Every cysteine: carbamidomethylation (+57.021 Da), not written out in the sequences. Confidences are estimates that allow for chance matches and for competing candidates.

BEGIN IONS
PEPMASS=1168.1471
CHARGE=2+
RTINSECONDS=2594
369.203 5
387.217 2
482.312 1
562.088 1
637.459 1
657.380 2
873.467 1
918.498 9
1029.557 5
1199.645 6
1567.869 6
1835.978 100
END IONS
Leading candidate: TVVSIPNGPSALAVK(+27.99)EAAWGLAR - about even, 40%
Neutral mass: 2334.280 Da
Assignments: b4 at 387.217; y8 at 873.467; y18²⁺ at 918.498; y9 at 1029.557; y11 at 1199.645; y15 at 1567.869; y18 at 1835.978

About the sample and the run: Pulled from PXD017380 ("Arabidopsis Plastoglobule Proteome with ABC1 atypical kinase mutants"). Taxon: Arabidopsis thaliana. Sample conditions: strain: Col-0; time: 2.5 weeks growth; medium: soil, 16 hour photoperiod. Enzymatic digestion was performed using trypsin. Acquisition was done on Q Exactive.